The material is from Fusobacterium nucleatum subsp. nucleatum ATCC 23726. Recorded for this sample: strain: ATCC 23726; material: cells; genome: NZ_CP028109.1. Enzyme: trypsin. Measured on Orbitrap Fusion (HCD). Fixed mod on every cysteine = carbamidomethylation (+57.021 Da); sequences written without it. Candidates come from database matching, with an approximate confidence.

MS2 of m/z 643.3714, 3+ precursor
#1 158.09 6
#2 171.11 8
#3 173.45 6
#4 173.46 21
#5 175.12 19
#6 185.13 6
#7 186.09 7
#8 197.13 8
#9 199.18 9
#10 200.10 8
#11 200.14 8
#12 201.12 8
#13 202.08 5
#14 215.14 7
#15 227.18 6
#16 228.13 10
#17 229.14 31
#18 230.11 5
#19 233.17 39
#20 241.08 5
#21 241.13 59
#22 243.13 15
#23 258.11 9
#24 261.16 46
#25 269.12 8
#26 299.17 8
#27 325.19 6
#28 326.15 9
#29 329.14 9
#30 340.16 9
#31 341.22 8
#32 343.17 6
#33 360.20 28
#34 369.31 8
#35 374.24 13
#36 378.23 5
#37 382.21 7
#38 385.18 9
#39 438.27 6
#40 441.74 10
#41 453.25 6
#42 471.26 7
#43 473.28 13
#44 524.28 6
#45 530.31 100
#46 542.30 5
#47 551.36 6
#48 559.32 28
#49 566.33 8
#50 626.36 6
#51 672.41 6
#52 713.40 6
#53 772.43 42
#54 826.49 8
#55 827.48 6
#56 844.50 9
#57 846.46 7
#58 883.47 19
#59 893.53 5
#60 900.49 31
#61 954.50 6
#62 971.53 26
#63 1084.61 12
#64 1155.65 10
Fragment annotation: 175.12 y1 +R, 360.20 y3 +GQ, 473.28 y4 +L, 530.31 y5 +G, 772.43 y7 +EI, 900.49 y8 +Q, 971.53 y9 +A, 1084.61 y10 +L, 1155.65 y11 +A, 261.16 b2 +LF, 374.24 b3 +I, 672.41 b6 +INA, 844.50 b8 +TA, 158.09 y1-NH3, 343.17 y3-NH3, 626.36 y6-NH3, 883.47 y8-NH3, 441.74 y8-H2O(2+), 954.50 y9-NH3, 826.49 b8-H2O, 233.17 a2, 171.11 internal IG, 185.13 internal AL, 186.09 internal NA, 199.18 internal II-CO, 200.10 internal AQ, 200.14 internal IN-CO, 215.14 internal EI-CO, 227.18 internal II, 228.13 internal IN, 230.11 internal QE-CO, 243.13 internal EI, 258.11 internal QE, 299.17 internal INA, 329.14 internal AQE, 341.22 internal IIN
Likeliest peptide: LFIINATALAQEIGLGQR (almost certain, 99%)
PTMs: none; Elemental formula: C87H146N24O25; Mass error: +1.7 ppm; Matched intensity: 66%; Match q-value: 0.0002; Order not fixed by the main ion series: L1-F2, I4-A6, E12-I13, G16-Q17